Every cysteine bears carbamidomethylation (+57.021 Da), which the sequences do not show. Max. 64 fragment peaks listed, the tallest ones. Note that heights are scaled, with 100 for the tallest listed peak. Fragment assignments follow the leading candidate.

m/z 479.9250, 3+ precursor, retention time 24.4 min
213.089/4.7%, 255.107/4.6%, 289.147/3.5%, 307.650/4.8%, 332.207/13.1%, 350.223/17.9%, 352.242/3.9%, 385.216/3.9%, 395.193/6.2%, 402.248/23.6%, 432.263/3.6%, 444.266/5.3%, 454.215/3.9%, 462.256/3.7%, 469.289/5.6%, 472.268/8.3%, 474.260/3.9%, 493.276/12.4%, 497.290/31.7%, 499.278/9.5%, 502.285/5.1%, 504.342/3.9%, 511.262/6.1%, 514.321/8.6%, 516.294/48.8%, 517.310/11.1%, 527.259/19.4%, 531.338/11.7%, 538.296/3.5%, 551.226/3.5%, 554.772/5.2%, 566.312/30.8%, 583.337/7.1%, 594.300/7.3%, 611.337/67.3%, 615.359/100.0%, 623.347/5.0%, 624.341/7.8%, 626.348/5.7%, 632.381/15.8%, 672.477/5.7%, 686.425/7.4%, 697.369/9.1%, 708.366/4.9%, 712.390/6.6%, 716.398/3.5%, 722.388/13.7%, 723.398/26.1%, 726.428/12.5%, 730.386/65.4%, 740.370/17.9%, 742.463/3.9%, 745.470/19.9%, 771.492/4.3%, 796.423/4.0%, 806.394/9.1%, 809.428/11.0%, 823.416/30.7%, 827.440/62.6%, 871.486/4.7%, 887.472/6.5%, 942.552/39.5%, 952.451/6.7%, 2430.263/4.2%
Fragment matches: 402.248: y3+; 516.294: y4+; 615.359: y5+; 730.386: y6+; 827.440: y7+; 350.223: b3+; 497.290: b4+; 611.337: b5+; 823.416: b7+; 385.216: y3-NH3+; 712.390: y6-H2O+; 809.428: y7-H2O+; 332.207: b3-H2O+; 594.300: b5-NH3+; 806.394: b7-NH3+; 566.312: b10-H2O++; 583.337: a5+; 474.260: precursor-NH3+++; 213.089: PD internal
First choice: HVLFNPDVNLNR, probability 99%
Modified residues: none
Calculated monoisotopic mass: 1436.7524 Da
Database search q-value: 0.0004
Observed mass: 1436.753 Da

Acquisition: The sample analysed here came from Phytophthora nicotianae. Proteins were subjected to digestion with trypsin. Recorded on timsTOF Pro.